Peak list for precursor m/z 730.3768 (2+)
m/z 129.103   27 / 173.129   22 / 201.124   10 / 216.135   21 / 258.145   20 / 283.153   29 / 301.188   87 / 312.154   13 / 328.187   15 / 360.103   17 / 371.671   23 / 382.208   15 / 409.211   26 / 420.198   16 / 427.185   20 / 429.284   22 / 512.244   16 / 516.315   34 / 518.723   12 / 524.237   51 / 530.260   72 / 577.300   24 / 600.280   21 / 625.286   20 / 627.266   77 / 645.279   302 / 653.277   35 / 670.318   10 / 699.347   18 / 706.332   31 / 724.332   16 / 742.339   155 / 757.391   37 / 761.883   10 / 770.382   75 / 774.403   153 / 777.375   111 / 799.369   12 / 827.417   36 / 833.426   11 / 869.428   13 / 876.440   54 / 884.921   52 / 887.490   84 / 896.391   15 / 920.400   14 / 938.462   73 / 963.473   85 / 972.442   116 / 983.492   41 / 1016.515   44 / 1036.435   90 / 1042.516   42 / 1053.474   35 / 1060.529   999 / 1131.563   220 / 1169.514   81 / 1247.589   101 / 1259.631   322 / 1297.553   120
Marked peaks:
577.300: y5
706.332: y6 +E
777.375: y7 +A
876.440: y8 +V
963.473: y9 +S
1060.529: y10 +P
1131.563: y11 +A
1259.631: y13 +GA
201.124: b2 +TV
258.145: b3 +G
1042.516: y10-H2O
382.208: b5-H2O
173.129: a2
Candidates:
* TVGAAPSVAETEATR, near certain, 99%
Chemical formula: C60H102N18O24 | Mass error: +5.2 ppm | Share of listed intensity explained: 45% | Bonds covered: 9 of 14 | Source protein: dTMP kinase (BN1205_050860, B9Q3B9) | Residues: 118-132 | Protein's organism: Toxoplasma gondii | Observed mass: 1458.739 Da | Residues the ladder does not order: T1-V2, T11-R15

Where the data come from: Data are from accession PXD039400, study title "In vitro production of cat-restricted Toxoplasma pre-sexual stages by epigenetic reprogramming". The study covers Homo sapiens and Toxoplasma gondii RH. Sample details: strain: RH AP2XII-1 mAID / AP2XI-2 mAID; material: infected human foreskin fibroblast cells; genotype: AP2XII-1 and AP2XI-2 conditional double knockdown (auxin-inducible degron); treatment: indole-3-acetic acid (AP2 depletion); time: 48 h; medium: DMEM with 10% fetal bovine serum. Enzyme used for proteolysis: trypsin. Instrument | Q Exactive HF.